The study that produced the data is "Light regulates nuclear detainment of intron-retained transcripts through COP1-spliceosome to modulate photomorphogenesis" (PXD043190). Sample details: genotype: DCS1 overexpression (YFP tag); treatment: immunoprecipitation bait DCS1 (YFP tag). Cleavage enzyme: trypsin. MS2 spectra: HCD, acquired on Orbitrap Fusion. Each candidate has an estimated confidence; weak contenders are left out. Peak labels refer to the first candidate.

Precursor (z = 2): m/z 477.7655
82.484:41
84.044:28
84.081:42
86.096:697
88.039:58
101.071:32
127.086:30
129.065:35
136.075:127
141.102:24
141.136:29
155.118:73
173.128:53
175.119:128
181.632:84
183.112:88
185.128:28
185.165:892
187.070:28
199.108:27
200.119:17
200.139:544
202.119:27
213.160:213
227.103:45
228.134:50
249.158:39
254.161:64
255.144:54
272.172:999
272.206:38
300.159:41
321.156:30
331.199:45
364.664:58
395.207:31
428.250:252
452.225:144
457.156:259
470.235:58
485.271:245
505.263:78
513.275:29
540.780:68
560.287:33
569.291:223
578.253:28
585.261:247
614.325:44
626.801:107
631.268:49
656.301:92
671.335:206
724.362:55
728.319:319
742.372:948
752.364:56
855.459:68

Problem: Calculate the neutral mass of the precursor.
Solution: 953.516 Da, the result of (m/z minus 1.00728) times 2.

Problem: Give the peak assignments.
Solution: imm(E-H2O) (84.044) | imm(K-NH3) (84.081) | imm(L/I) (86.096) | int AG-CO (101.071) | int AG (129.065) | int IA (185.128) | a2 (185.165) | int GE (187.070) | b2 (213.160) | y3 (331.199) | y4 (428.250) | y5 (485.271) | y7 (671.335) | y8-H2O (724.362) | y8 (742.372) | y9 (855.459)

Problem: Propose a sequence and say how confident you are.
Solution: VIAGEGPPSK [confident, 99%]

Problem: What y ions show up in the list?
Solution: y3, y4, y5, y7, y8 and y9.

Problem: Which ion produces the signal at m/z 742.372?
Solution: m/z 742.372 is identified as y8, representing the last 8 residues (AGEGPPSK), charge 1+.

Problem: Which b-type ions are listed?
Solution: b2.

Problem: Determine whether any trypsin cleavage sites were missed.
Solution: No.